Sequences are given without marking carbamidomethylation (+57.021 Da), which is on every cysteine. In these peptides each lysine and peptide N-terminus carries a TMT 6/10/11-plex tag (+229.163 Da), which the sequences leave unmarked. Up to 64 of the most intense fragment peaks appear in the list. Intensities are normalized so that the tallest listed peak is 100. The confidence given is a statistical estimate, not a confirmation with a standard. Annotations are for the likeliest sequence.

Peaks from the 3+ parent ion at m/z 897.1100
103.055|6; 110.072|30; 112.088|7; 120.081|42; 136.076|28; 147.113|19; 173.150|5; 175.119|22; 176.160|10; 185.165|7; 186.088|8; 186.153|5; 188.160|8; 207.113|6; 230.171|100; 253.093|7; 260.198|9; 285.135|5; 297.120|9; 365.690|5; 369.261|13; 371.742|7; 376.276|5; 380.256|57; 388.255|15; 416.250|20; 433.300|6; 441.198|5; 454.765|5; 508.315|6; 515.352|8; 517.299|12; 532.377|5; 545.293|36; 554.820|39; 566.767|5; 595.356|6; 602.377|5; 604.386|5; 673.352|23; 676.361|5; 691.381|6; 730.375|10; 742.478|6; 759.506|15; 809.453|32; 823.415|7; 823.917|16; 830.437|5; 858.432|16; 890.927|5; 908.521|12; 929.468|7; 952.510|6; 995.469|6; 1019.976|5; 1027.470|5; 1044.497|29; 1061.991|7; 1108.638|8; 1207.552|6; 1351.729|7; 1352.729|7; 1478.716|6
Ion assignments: Imm-R-NH3 at 112.088, Imm-F at 120.081, Imm-Y at 136.076, y1 at 175.119, internal QG at 186.088, intact tag at 230.171, y4-NH3(2+) at 371.742, y4(2+) at 380.256, a1 at 388.255, b1 at 416.250, y2-NH3 at 515.352, a2 at 517.299, y2 at 532.377, b2 at 545.293, y7(2+) at 554.820, b3 at 673.352, y10(2+) at 676.361, b4 at 730.375, y4-NH3 at 742.478, y4 at 759.506, y12(2+) at 823.415, a5 at 830.437, b5 at 858.432, b6 at 929.468, b7-NH3 at 1027.470, b7 at 1044.497, y7 at 1108.638, b8 at 1207.552, y10 at 1351.729, y10 isotope at 1352.729
Call: WEQGQADYMGADSFDNIKR (prob. 99%)
Modifications: only the fixed ones | Theoretical neutral mass: 2688.3008 Da | Intensity explained: 65% | Cleavages seen: 13 of 18 | Measured neutral mass: 2688.308 Da | Order not fixed by the main ion series: G10-D12, S13-D15, N16-I17

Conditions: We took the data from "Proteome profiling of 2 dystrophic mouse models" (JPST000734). Organism(s): Mus musculus. The sample: strain: C57BL/6 background; material: tibialis anterior muscle; health: mixed: healthy and Duchenne muscular dystrophy models; time: 80 weeks of age; multiplexed genotypes: wild type, mdx, mdx52 (3 mice each); fraction: IEF fraction 28. Cleavage enzyme: trypsin. Fragmentation by HCD; spectra measured on Q Exactive.